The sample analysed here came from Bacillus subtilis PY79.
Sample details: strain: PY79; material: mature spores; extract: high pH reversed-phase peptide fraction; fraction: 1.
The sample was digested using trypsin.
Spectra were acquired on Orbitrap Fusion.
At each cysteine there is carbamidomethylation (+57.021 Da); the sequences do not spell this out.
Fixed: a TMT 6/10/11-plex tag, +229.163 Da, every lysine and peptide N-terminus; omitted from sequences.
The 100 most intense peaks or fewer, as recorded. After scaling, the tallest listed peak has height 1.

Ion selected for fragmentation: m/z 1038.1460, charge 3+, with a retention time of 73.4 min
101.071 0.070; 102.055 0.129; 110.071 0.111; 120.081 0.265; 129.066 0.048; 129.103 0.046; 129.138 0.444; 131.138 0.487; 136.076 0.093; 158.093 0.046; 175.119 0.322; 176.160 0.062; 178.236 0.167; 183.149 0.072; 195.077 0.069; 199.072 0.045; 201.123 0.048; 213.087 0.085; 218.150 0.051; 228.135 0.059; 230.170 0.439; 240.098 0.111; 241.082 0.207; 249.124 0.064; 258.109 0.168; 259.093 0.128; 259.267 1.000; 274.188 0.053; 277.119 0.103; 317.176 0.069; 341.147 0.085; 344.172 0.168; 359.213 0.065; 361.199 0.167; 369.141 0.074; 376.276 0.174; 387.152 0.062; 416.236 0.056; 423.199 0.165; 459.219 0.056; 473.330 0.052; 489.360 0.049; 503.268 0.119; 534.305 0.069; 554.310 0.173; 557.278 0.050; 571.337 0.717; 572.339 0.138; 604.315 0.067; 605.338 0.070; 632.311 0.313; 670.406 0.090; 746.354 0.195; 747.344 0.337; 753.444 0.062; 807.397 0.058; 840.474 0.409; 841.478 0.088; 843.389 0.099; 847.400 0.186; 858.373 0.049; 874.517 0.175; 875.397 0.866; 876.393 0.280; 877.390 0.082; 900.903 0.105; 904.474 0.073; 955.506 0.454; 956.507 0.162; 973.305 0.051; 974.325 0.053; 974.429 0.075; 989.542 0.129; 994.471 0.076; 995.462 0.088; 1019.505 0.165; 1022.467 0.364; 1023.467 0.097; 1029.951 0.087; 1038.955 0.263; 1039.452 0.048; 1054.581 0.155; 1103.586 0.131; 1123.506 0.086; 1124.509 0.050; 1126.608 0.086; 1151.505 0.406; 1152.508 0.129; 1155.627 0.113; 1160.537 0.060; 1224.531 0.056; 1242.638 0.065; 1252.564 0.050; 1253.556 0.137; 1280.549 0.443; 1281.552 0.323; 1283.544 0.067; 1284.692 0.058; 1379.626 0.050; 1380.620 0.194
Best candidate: EGSENEFEEVQEEQTVN[Deamidated]SM[Oxidation]VPIWR - very likely, 90%
Calculated monoisotopic mass: 3111.4182 Da; Share of listed intensity explained: 60%; Species: Bacillus subtilis; Neutral mass: 3111.416 Da
Explained peaks: imm. Q 101.071, imm. E 102.055, imm. F 120.081, reporter 129.138, reporter 131.138, y1-NH3 158.093, y1 175.119, tag ion 230.170, y2-NH3 344.172, b1 359.213, y2 361.199, internal-QEE-H2O 369.141, internal-QEE 387.152, b2 416.236, b3 503.268, y4-NH3 554.310, y4 571.337, y4 iso1 572.339, a4 604.315, b4 632.311, y5 670.406, b5 746.354, y6-CH4SO 753.444, y7-CH4SO 840.474, y7-CH4SO iso1 841.478, a6 847.400, b6-NH3 858.373, b6 875.397, b6 iso1 876.393, b6 iso2 877.390, y7 904.474, y8-CH4SO 955.506, y8-CH4SO iso1 956.507, a7 994.471, y8 1019.505, b7 1022.467, b7 iso1 1023.467, b8 1151.505, b8 iso1 1152.508, y10-CH4SO 1155.627, a9 1252.564, b9 1280.549, b9 iso1 1281.552, b10 1379.626